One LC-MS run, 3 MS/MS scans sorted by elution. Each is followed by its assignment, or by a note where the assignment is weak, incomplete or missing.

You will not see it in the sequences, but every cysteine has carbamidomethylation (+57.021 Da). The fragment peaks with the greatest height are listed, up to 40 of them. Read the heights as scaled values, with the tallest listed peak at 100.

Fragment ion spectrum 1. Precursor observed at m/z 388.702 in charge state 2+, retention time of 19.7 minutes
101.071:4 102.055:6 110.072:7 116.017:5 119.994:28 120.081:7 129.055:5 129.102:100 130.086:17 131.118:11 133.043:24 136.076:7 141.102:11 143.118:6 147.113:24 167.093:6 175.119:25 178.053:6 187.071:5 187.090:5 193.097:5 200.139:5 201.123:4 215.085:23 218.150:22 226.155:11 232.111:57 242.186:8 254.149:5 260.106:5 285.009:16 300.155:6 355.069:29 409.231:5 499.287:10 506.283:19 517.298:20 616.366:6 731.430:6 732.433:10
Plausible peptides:
- CVEGLAK	75%
Peak identities: 147.113 (y1), 218.150 (y2), 517.298 (y5), 616.366 (y6), 260.106 (b2), 129.102 (y1-H2O), 130.086 (y1-NH3), 200.139 (y2-H2O), 201.123 (y2-NH3), 499.287 (y5-H2O), 133.043 (a1), 232.111 (a2), 300.155 (EGL internal), 102.055 (imm(E))

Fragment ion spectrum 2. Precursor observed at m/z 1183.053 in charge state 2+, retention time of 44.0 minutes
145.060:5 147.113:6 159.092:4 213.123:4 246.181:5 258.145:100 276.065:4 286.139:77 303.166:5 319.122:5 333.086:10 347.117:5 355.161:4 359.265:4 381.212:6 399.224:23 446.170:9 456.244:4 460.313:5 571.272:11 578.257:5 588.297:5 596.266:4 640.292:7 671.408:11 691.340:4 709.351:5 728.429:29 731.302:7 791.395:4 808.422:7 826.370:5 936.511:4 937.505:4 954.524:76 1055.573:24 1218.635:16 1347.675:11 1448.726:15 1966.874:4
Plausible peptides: no reliable match

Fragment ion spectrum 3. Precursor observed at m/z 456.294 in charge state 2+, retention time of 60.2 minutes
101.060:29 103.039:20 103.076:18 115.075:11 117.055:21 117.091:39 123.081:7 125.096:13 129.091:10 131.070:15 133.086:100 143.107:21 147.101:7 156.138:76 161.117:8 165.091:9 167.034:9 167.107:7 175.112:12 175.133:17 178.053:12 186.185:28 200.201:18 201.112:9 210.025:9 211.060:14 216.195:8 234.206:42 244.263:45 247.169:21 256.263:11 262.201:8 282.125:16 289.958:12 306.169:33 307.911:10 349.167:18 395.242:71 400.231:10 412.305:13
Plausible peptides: unidentified

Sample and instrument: The sample derives from Macrostomum lignano. Sample details: strain: DV1; material: adhesive footprints. Digestion of the proteins employed trypsin. Run on Q Exactive, fragmented with HCD.